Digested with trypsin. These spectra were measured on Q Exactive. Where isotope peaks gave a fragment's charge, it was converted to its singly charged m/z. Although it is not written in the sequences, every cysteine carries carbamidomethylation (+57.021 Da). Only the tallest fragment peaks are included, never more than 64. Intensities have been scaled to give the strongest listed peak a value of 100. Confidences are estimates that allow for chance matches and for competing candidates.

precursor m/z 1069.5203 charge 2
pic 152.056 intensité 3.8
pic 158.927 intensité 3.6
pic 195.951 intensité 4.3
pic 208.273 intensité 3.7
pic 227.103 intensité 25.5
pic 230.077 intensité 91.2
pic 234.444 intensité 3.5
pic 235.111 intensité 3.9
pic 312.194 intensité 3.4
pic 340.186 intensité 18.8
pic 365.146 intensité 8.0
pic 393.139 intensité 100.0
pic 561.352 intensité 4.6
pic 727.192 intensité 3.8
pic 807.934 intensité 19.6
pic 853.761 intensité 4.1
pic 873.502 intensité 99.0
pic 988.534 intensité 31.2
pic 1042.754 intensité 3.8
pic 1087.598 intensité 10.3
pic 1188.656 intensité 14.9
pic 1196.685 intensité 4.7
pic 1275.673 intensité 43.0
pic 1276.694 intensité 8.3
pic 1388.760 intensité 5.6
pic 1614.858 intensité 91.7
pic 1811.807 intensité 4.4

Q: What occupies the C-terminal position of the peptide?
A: That is lysine (K).

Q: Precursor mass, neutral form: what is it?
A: Applying (m/z − 1.00728) × 2 yields 2137.026 Da.

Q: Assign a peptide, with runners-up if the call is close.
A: DNYMPEISTVDPSQLTSIK
Conf.: very high

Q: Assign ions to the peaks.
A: 873.502 (y8); 988.534 (y9); 1087.598 (y10); 1188.656 (y11); 1275.673 (y12); 1388.760 (y13); 1614.858 (y15); 807.934 (y15^2); 230.077 (b2); 393.139 (b3); 365.146 (a3); 227.103 (internal PE); 340.186 (internal PEI)

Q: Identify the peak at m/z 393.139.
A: m/z: 393.139 | Ion: b3 | Description: the first 3 residues (DNY), charge 1+

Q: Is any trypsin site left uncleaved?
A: None present.

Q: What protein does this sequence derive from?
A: Small ribosomal subunit protein eS17 (rps-17, O01692), residues 82 to 100.